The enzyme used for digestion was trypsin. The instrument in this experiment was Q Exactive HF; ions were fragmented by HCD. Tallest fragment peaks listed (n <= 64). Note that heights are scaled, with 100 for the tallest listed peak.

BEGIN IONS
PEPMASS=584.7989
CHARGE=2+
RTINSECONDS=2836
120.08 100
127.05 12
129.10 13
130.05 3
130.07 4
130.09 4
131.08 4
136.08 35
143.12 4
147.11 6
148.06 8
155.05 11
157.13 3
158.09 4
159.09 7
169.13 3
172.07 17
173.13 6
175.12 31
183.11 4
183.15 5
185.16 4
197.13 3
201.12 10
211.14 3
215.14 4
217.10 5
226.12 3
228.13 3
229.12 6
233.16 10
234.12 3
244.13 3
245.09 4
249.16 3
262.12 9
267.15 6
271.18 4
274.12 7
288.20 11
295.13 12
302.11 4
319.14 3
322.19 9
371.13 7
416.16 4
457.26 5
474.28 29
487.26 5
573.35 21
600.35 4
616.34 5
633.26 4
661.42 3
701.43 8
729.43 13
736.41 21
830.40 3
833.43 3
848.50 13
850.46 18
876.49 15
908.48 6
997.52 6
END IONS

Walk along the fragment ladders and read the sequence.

Taking the precursor at m/z 584.7989 with its charge of 2+, we get a neutral mass of 1167.583 Da.

y series, read from the C-terminus, beginning at water plus a proton (19.018):
y1 175.12: +156.10 = R
y2 288.20: +113.08 = L/I
y3 474.28: +186.08 = W
y4 573.35: +99.07 = V
y5 736.41: +163.06 = Y
y6 850.46: +114.05 = N
y7 997.52: +147.06 = F
Last y ion to whole peptide (MH+): 171.07 = tentatively G + N, order unknown

The b ladder begins at 1.007 (a proton) and is read from the N-terminus:
b2 172.07: +171.06 = tentatively G + N, order unknown
b3 319.14: +147.07 = F

From these steps alone: <gap 171.06>FNYVWLR. L = Leu or Ile.

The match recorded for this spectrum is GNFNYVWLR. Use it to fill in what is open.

171.06 = GN (calculated 171.064)
The whole peptide comes to 1167.583 Da, against 1167.583 measured.

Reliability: 99%
What each peak is: 120.08 immonium F, 136.08 immonium Y, 155.05 b2-NH3, 158.09 y1-NH3, 159.09 immonium W, 172.07 b2, 175.12 y1, 234.12 internal NF-CO, 262.12 internal NF, 271.18 y2-NH3, 288.20 y2, 302.11 b3-NH3, 319.14 b3, 416.16 b4-NH3, 457.26 y3-NH3, 474.28 y3, 573.35 y4, 736.41 y5, 833.43 y6-NH3, 850.46 y6, 997.52 y7